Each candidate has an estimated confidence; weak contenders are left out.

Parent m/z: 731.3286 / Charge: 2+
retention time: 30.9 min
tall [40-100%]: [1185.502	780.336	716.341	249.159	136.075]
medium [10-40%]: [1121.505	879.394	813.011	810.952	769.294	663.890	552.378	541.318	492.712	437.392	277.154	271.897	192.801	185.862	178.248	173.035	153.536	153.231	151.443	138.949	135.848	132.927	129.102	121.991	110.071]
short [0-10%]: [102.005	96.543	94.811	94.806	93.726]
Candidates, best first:
1. YIGANYPMSM[+15.9949]GGGK: 35%
2. YIGANYPM[+15.9949]SMGGGK: 25%
Peak annotations under the best match:
y8: 780.336
y12: 1185.502
b2: 277.154
y1-H2O: 129.102
y8-CH4SO: 716.341
y12-CH4SO: 1121.505
a2: 249.159
imm(Y): 136.075

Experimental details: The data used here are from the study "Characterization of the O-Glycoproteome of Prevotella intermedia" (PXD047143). The sample material stems from Prevotella intermedia ATCC 25611 = DSM 20706. Experimental condition: strain: ATCC 25611. Enzyme used for proteolysis: trypsin. Tandem mass spectra were obtained on Orbitrap Fusion Lumos.